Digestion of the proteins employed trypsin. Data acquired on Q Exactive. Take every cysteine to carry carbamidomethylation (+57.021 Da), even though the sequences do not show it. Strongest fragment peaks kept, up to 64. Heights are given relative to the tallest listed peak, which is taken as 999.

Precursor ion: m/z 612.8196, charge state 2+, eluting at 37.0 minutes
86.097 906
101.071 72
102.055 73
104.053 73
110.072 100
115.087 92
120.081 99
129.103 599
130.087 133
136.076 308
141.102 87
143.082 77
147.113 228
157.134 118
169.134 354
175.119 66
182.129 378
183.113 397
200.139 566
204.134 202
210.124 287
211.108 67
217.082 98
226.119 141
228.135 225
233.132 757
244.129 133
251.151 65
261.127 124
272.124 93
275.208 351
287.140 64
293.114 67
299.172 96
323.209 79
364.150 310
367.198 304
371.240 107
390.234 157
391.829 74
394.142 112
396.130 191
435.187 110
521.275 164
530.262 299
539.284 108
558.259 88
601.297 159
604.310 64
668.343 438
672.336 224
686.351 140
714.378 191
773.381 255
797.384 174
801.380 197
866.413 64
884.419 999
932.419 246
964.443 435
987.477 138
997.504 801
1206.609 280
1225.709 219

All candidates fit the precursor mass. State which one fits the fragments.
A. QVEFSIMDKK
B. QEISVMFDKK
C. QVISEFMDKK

It's C: QVISEFMDKK. Matching the b and y ions to the spectrum gives 6 for A, 4 for B and 9 for C.

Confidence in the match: 99%
Explained peaks: imm. L/I at 86.097, a1+ at 101.071, imm. E at 102.055, imm. M at 104.053, imm. F at 120.081, y1-H2O+ at 129.103, y1-NH3+ at 130.087, y1+ at 147.113, a2+ at 200.139, b2-H2O+ at 210.124, b2-NH3+ at 211.108, internal-SE at 217.082, b2+ at 228.135, internal-DK at 244.129, y2+ at 275.208, b3-H2O+ at 323.209, internal-SEF at 364.150, y3+ at 390.234, internal-FMD at 394.142, y4+ at 521.275, b5-H2O+ at 539.284, prec-NH3++ at 604.310, y5+ at 668.343, b6-H2O+ at 686.351, y6+ at 797.384, y7-H2O+ at 866.413, y7+ at 884.419, b8-H2O+ at 932.419, y8+ at 997.504
Probably co-isolated: M[Oxidation]IYEAAYYGK [z=2] - y2+ at 204.134, b2+ at 261.127, y3+ at 367.198, y4+ at 530.262, y5+ at 601.297, y6+ at 672.336, y7+ at 801.380, y8+ at 964.443